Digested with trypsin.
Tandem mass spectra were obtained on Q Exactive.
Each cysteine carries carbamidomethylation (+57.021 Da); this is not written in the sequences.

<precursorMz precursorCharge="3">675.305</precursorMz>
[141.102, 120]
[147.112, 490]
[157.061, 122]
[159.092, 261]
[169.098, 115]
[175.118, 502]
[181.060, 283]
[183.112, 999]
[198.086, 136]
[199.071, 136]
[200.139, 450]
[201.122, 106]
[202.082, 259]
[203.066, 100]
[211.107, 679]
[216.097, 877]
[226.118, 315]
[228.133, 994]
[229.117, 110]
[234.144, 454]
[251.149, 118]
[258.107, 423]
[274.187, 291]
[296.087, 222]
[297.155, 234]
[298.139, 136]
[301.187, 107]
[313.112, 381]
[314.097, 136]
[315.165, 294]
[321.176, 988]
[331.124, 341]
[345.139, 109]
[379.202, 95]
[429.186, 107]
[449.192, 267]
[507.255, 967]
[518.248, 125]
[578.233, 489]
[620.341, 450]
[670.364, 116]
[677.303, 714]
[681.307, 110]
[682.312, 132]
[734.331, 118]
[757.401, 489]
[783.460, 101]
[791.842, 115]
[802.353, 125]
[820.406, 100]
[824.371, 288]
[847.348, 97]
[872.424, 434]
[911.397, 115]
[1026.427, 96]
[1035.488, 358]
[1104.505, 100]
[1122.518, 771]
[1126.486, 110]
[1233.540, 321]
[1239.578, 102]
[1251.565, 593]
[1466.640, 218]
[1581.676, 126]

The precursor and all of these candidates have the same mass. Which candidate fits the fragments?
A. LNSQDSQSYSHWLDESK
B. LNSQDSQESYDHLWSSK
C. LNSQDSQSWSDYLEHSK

The answer is B, LNSQDSQESYDHLWSSK. How many b and y ions does each candidate match? 7 for A, 16 for B and 7 for C.

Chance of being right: 0.99
Ions assigned:
y(1) +K 147.112
y(2) +S 234.144
y(3) +S 321.176
y(4) +W 507.255
y(5) +L 620.341
y(6) +H 757.401
y(6)^2+ 379.202
y(7) +D 872.424
y(8) +Y 1035.488
y(8)^2+ 518.248
y(9) +S 1122.518
y(10) +E 1251.565
y(12) +SQ 1466.640
y(13) +D 1581.676
b(2) +LN 228.133
b(3) +S 315.165
y(9)-18 1104.505
y(10)-18 1233.540
y(11)-18^2+ 681.307
b(2)-17 211.107
b(3)-18 297.155
b(3)-17 298.139
a(2) 200.139
internal SQ-18 198.086
internal NS 202.082
internal DS 203.066
internal SQ 216.097
internal HL 251.149
internal QE 258.107
internal SQD-18 313.112
internal SQD 331.124
internal SQE 345.139
W immonium 159.092